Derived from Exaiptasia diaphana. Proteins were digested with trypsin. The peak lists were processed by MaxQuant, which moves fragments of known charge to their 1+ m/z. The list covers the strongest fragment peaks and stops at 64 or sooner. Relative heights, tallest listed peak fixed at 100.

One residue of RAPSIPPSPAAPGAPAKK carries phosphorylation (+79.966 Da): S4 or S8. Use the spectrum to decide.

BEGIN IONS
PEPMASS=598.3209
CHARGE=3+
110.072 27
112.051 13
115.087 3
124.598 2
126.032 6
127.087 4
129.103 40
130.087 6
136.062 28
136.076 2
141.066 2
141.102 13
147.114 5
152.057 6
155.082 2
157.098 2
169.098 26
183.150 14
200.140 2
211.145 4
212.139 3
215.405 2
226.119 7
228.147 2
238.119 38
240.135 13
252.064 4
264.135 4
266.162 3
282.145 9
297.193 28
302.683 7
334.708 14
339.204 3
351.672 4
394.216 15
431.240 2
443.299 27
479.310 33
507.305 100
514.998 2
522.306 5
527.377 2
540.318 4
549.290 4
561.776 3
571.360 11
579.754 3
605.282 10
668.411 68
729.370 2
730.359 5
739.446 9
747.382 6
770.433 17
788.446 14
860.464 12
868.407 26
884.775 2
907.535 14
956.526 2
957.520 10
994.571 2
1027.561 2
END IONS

b6^2+ at 351.672, b5 at 605.282 and y11 at 994.571 can be matched with the modification on S4, but not with it on S8. The site is S4, and the peptide is written RAPS[+79.9663]IPPSPAAPGAPAKK.

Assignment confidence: confident, 99%
Marked peaks: 147.114 = y1; 443.299 = y4; 571.360 = y6; 668.411 = y7; 334.708 = y7^2+; 739.446 = y8; 907.535 = y10; 994.571 = y11; 228.147 = b2; 605.282 = b5; 351.672 = b6^2+; 129.103 = y1-18; 130.087 = y1-17; 394.216 = b4-98; 507.305 = b5-98; 302.683 = b6-98^2+; 788.446 = b8-98; 868.407 = b8-18; 956.526 = b10-98; 1027.561 = b11-98; 127.087 = int(PG-28); 141.102 = int(AP-28); 155.082 = int(PG); 169.098 = int(AP); 183.150 = int(IP-28); 200.140 = int(AK); 211.145 = int(IP); 226.119 = int(APG); 240.135 = int(PAA); 264.135 = int(PPS-18); 282.145 = int(PPS); 297.193 = int(PAK); 522.306 = int(PGAPAK)